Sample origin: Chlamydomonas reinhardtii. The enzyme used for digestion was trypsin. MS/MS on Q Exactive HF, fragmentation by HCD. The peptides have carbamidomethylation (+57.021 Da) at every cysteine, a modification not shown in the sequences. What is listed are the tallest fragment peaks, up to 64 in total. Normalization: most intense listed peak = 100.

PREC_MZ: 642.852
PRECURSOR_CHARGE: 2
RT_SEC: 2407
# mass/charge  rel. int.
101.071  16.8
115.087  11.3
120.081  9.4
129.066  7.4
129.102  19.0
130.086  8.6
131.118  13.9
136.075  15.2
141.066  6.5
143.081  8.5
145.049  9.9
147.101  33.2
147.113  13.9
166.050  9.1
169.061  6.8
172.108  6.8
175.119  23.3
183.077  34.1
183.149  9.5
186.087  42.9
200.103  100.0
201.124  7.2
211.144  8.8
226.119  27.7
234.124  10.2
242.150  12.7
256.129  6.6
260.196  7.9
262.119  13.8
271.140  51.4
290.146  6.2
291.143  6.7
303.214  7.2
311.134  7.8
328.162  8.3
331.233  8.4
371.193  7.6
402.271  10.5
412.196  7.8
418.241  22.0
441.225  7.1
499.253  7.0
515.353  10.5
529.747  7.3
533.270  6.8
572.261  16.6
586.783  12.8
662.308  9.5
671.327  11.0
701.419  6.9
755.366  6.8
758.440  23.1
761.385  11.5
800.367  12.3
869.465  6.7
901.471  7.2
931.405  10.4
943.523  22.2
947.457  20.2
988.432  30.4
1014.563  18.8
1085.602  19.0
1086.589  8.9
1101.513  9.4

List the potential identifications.
- AQAAGQGADLAALK (almost certain, 99%)

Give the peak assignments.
[(200.103, "b2"), (271.140, "b3"), (183.077, "b2-NH3"), (758.440, "y8"), (943.523, "y10"), (1085.602, "y12"), (129.102, "y1-H2O"), (1014.563, "y11"), (101.071, "Imm-Q"), (147.113, "y1"), (402.271, "y4"), (515.353, "y5"), (130.086, "y1-NH3"), (331.233, "y3"), (328.162, "QAAG internal"), (260.196, "y2"), (371.193, "ADLA internal"), (701.419, "y7"), (172.108, "a2"), (869.465, "y9-NH3")]

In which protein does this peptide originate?
Uncharacterized protein (CHLRE_18g749797v5, A0A2K3CNK3), residues 724 to 737.

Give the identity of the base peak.
At m/z 200.103 the ion is b2, which denotes the first 2 residues (AQ), charge 1+.

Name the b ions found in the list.
b2 and b3.

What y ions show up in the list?
y1, y2, y3, y4, y5, y7, y8, y10, y11 and y12.